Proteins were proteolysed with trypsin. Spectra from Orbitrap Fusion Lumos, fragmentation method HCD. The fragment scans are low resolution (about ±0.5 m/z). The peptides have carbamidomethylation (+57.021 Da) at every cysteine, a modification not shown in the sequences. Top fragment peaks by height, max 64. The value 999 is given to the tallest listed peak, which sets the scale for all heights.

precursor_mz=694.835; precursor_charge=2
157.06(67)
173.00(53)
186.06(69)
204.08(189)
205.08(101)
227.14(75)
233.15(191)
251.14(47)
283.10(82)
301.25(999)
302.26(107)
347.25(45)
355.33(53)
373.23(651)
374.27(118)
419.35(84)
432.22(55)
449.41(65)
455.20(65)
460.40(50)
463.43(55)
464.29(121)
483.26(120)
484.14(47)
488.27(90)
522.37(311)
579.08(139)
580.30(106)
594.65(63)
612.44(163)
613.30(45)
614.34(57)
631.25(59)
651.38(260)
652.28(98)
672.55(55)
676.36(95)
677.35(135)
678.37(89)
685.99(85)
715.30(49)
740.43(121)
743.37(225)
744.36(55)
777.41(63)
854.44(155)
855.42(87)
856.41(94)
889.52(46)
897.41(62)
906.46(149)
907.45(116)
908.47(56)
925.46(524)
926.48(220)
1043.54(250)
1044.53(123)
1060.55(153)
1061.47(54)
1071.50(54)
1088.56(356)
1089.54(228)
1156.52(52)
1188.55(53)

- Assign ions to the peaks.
  204.08 [y2 +GK]; 301.25 [y3 +P]; 464.29 [y4 +Y]; 777.41 [y7 +QNA]; 906.46 [y8 +E]; 1043.54 [y9 +H]; 522.37 [y9 2+]; 1156.52 [y10 +I]; 579.08 [y10 2+]; 233.15 [b2 +TM]; 483.26 [b4 +IH]; 612.44 [b5 +E]; 740.43 [b6 +Q]; 854.44 [b7 +N]; 925.46 [b8 +A]; 1088.56 [b9 +Y]; 889.52 [y8-NH3]; 1071.50 [b9-NH3]; 455.20 [a4]; 897.41 [a8]; 1060.55 [a9]; 685.99 [precursor-H2O 2+]; 484.14 [b4 M+1]; 613.30 [b5 M+1]; 855.42 [b7 M+1]; 926.48 [b8 M+1]; 1044.53 [y9 M+1]; 1089.54 [b9 M+1]

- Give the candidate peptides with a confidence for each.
  - TMIHEQNAYPGK (confidence 99%)

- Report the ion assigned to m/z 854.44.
  m/z 854.44 is labelled b7, which refers to the first 7 residues (TMIHEQN), charge 1+.

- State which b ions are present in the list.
  b2, b4, b5, b6, b7, b8 and b9.

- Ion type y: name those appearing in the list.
  y2, y3, y4, y7, y8, y9 and y10.

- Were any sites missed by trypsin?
  Zero missed sites.